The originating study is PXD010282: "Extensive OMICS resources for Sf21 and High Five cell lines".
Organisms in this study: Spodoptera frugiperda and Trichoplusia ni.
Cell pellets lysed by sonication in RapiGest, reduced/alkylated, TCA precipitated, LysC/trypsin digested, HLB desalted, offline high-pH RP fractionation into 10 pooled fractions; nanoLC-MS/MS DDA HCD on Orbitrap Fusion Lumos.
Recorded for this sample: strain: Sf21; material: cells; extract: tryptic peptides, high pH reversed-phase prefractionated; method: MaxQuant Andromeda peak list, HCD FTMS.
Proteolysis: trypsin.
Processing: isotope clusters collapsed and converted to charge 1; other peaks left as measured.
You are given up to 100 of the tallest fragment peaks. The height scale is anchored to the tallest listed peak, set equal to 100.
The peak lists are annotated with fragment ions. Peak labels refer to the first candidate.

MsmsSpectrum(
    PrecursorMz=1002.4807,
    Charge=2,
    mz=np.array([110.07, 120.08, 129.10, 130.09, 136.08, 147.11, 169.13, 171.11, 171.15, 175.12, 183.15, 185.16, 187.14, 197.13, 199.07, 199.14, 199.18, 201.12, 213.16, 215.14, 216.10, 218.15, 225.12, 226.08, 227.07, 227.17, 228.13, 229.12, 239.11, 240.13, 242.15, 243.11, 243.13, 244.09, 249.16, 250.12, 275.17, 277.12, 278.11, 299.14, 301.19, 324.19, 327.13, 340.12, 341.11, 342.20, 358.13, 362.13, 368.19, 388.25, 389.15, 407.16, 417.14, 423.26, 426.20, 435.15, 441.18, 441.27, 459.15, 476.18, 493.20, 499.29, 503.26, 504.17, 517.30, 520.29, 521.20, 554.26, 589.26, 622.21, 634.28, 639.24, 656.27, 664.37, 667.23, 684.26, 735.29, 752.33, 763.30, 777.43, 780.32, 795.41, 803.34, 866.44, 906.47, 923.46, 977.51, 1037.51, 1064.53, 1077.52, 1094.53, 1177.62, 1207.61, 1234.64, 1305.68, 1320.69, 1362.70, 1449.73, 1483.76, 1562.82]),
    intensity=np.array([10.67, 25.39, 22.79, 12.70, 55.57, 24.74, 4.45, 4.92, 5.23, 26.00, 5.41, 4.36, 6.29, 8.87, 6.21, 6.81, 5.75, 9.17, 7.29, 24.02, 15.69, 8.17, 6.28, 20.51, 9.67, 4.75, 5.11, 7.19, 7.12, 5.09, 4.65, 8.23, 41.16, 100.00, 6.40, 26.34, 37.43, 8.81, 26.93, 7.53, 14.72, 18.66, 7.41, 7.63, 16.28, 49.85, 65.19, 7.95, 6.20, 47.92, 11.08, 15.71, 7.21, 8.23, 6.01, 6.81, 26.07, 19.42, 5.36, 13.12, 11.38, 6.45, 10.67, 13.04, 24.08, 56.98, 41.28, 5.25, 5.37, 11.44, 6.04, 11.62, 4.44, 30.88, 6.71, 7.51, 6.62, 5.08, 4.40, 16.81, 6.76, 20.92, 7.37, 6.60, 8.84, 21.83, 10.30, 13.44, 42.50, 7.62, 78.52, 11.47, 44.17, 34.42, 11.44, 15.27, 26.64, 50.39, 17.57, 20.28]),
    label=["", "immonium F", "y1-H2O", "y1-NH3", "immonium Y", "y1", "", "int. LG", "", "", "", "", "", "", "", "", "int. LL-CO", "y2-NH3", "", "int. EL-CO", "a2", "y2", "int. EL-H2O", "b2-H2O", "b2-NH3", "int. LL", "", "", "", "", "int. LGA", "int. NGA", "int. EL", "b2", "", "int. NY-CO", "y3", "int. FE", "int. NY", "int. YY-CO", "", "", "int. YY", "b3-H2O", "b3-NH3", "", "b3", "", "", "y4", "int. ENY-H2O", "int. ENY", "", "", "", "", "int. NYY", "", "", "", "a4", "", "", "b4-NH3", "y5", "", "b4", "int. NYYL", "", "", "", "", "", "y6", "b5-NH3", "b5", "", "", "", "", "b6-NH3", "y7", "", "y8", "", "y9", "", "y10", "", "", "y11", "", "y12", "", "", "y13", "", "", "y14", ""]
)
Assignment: NENYYLLGNGAMFELGAK - 0.99
PTMs: none | Chemical formula: C90H134N22O28S | Error: +0.5 ppm | Bonds covered: 16 of 17 | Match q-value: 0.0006 | Precursor neutral mass: 2002.947 Da